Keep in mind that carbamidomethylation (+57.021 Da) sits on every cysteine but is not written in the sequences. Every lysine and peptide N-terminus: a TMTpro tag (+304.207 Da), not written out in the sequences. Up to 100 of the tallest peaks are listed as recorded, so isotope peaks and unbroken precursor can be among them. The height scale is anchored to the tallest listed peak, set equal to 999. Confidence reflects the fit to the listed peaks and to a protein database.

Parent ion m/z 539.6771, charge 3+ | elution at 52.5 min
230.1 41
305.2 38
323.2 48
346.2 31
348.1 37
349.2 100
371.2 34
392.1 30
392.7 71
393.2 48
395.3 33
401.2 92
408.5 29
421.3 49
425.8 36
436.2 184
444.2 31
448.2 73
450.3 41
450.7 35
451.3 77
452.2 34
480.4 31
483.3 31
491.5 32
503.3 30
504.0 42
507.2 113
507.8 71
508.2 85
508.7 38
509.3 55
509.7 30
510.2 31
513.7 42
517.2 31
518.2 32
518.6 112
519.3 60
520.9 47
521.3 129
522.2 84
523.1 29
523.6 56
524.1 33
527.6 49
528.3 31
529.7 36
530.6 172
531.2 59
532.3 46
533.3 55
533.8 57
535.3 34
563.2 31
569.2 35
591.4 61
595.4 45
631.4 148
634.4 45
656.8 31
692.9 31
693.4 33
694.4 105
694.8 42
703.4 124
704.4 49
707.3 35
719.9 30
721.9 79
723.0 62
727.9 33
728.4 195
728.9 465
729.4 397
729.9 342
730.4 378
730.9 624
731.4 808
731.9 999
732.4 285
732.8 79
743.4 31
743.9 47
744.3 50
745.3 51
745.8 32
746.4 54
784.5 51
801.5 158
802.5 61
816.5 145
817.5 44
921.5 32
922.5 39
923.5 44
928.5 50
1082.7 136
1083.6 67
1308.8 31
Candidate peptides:
1) MVPALPPKR (fairly confident)
Modifications: only the fixed ones | Molecular formula: C62[13C]14H131N15[15N]4O16S | Precursor error: +0.1 ppm | Matched intensity: 13% | Backbone bonds with an ion: 5 of 8 | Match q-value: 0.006 | Source protein: Sorting nexin-8 (SNX8, Q9Y5X2) | Position in protein: 128-136 | Organism: Homo sapiens
Fragment matches: 401.2 (y4++), 436.2 (b1), 507.2 (a2), 535.3 (b2), 591.4 (y8++), 703.4 (b4), 721.9 (b8++), 801.5 (y4), 802.5 (y4 M+1), 816.5 (b5), 817.5 (b5 M+1), 1082.7 (y7), 1083.6 (y7 M+1)

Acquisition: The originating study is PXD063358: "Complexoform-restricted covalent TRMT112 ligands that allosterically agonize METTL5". Biological source: Homo sapiens. Digestion of the proteins employed trypsin. Fragmentation used: CID. Fragments were measured at unit resolution, so match them within 0.5 m/z.